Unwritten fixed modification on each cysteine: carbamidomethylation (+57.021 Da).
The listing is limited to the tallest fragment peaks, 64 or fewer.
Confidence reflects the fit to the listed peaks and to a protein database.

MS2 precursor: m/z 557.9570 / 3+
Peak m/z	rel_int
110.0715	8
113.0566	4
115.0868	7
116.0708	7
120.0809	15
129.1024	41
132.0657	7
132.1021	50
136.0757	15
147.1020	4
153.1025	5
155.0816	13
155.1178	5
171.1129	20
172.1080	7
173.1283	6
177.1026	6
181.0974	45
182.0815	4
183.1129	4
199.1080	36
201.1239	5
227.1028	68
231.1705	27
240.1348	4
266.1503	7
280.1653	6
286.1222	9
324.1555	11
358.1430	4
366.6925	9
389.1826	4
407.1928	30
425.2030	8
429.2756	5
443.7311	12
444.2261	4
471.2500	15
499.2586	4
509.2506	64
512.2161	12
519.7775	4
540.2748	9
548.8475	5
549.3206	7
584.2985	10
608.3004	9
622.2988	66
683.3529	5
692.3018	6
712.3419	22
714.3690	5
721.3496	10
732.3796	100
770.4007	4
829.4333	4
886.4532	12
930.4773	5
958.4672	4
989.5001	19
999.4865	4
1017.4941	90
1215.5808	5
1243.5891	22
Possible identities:
1. GFKRGADPGMPEPTVL, good, 90%
Calculated mass: 1670.8450 Da; Error: +2.5 ppm; Explained intensity: 75%; Bonds covered: 7 of 15; Taxon: Homo sapiens; Measured neutral mass: 1670.849 Da
Marked peaks: b7 at 732.3796 | b10 at 1017.4941 | internal PE at 227.1028 | b12++ at 622.2988 | b10++ at 509.2506 | y1 at 132.1021 | internal PT-H2O at 181.0974 | internal PT at 199.1080 | y2 at 231.1705 | b14-H2O++ at 712.3419 | b12 at 1243.5891 | internal PT-CO at 171.1129 | a10 at 989.5001 | F immonium at 120.0809 | internal PG at 155.0816 | b9 at 886.4532 | b9++ at 443.7311 | internal PGMPE at 512.2161 | internal PEP at 324.1555 | b14++ at 721.3496 | b7++ at 366.6925 | internal PGM at 286.1222 | internal PEPT at 425.2030 | internal TV-CO at 173.1283 | a2 at 177.1026 | internal TV at 201.1239 | b7-H2O at 714.3690 | y4 at 429.2756 | b8 at 829.4333 | internal MPE at 358.1430 | internal TV-H2O at 183.1129 | b10-H2O at 999.4865

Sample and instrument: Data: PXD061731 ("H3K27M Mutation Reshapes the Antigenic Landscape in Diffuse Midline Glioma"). The sample analysed here came from Homo sapiens. Recorded for this sample: strain: BT245; material: cells; genotype: H3K27M knockout (mutant H3F3A allele disrupted); health: diffuse midline glioma, H3K27-altered; treatment: untreated; medium: tumour stem medium; extract: HLA class I immunoprecipitation (W6/32). No digest: the peptides were measured without adding a protease. Fragmentation by HCD; spectra measured on Orbitrap Exploris 480.